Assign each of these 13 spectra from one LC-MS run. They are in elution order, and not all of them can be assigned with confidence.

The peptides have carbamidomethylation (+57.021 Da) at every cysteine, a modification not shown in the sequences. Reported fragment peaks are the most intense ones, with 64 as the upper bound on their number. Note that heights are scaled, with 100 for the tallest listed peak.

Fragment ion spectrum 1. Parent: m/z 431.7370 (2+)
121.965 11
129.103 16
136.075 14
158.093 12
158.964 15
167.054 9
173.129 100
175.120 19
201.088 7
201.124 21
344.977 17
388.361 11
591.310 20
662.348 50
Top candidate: SIASDTIR, probability 0.75; else something unlisted, probability 0.25
Measured neutral mass: 861.459 Da
Peak identities:
158.093 y1-NH3
173.129 a2
175.120 y1
201.124 b2
591.310 y5
662.348 y6

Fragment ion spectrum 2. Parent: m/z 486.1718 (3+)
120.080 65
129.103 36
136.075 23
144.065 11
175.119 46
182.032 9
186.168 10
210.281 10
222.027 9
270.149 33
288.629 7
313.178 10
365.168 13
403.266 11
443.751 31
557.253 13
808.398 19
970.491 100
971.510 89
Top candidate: not identified
Measured neutral mass: 1455.494 Da

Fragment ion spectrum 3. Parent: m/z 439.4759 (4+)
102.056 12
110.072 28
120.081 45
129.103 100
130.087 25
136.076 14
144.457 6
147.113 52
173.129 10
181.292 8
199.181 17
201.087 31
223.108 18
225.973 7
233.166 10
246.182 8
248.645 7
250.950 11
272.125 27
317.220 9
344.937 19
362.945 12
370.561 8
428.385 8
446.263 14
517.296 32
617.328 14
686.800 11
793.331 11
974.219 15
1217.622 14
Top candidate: KEDQARVM(ox)TAYEAVK, probability 0.90
Measured neutral mass: 1753.874 Da
Residues the ladder does not order: K1-Y11
Peak identities:
102.056 E immonium
129.103 y1-H2O
130.087 y1-NH3
136.076 Y immonium
147.113 y1
246.182 y2
317.220 y3
446.263 y4

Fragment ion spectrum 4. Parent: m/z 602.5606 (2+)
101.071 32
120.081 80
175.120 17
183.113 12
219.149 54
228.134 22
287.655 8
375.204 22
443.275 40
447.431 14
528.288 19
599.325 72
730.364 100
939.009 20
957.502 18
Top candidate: none found
Measured neutral mass: 1203.107 Da

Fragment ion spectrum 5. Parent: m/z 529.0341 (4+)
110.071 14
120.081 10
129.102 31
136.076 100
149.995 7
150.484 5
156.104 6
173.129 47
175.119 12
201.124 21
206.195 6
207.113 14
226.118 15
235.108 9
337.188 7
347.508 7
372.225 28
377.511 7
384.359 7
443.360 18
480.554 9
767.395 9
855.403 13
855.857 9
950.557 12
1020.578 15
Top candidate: unknown
Measured neutral mass: 2112.107 Da

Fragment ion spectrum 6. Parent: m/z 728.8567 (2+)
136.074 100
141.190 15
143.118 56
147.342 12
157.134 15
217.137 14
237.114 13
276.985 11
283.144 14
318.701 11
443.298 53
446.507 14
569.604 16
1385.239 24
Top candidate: no reliable match
Measured neutral mass: 1455.699 Da

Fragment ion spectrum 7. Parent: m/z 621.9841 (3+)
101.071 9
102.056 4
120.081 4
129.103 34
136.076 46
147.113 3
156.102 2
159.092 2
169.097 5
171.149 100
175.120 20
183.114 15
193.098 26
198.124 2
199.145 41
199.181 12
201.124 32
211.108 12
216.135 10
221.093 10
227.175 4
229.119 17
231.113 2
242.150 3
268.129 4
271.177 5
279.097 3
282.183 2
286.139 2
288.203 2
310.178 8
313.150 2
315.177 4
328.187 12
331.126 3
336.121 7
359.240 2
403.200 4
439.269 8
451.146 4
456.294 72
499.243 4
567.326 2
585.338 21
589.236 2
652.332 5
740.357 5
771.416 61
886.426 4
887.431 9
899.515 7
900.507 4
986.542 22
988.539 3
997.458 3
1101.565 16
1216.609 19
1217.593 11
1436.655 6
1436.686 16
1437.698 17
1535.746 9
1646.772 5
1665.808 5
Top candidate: VVEVGYDDSKWEPALR selected as M+1, probability 0.90
Measured neutral mass: 1862.930 Da (M+1 peak)
Residues the ladder does not order: G5-Y6
Peak identities:
102.056 E immonium
136.076 Y immonium
159.092 W immonium
169.097 internal PA
171.149 a2
175.120 y1
193.098 internal GY-CO
198.124 internal SK-H2O
199.145 b2
201.124 internal VE-CO
211.108 internal VE-H2O
216.135 internal SK
221.093 internal GY
229.119 internal VE
268.129 internal EVG-H2O
271.177 y2-NH3
279.097 internal YD
282.183 internal PAL
286.139 internal EVG
288.203 y2
310.178 b3-H2O
328.187 b3
336.121 internal GYD
359.240 y3
439.269 y4-NH3
451.146 internal GYDD
456.294 y4
567.326 y5-H2O
585.338 y5
771.416 y6
899.515 y7
986.542 y8
1101.565 y9
1216.609 y10
1436.686 y12
1437.698 y12 13C
1535.746 y13
1646.772 y14-H2O

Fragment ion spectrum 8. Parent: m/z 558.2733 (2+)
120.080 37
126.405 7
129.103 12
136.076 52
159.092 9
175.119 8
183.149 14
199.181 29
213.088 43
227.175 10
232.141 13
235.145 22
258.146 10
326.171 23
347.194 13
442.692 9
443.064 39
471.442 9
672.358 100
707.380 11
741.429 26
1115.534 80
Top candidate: no confident match
Measured neutral mass: 1114.532 Da

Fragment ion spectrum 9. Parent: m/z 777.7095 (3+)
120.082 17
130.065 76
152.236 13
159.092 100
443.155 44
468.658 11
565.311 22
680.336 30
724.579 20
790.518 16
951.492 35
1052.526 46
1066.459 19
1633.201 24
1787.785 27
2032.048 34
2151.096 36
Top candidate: FRTTNEENTWTSLADYVQR, probability 0.60; else something unlisted, probability 0.40
Measured neutral mass: 2330.107 Da
Peak identities:
120.082 F immonium
159.092 W immonium
565.311 y4
680.336 y5
951.492 y8
1052.526 y9

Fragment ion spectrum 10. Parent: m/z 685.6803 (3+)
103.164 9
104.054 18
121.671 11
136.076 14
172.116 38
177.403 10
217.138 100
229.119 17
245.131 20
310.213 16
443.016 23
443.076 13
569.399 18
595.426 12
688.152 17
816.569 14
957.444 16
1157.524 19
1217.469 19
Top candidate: unknown
Measured neutral mass: 2054.019 Da

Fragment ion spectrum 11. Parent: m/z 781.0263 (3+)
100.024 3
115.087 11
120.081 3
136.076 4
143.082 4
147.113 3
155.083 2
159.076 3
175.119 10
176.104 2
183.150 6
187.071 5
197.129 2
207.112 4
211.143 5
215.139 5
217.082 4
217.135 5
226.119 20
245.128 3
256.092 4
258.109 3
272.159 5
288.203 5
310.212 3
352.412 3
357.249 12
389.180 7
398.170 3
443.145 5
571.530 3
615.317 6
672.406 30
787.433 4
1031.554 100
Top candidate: not identified
Measured neutral mass: 2340.057 Da

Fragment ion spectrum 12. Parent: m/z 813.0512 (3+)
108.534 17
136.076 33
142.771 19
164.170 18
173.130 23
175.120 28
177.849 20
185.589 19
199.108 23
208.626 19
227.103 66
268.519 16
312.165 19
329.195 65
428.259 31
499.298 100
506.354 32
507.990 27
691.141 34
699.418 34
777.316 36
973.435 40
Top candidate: no peptide assigned
Measured neutral mass: 2436.132 Da

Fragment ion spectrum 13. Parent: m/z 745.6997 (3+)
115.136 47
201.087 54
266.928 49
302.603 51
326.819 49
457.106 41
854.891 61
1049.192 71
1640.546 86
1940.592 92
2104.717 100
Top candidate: unassigned
Measured neutral mass: 2234.077 Da

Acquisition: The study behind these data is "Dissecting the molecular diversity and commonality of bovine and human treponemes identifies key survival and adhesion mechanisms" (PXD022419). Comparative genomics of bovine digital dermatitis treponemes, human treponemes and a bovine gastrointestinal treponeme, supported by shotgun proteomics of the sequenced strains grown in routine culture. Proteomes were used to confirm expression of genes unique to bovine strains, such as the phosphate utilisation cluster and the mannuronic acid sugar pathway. The digest was prepared with trypsin. Mass spectrometer: Q Exactive.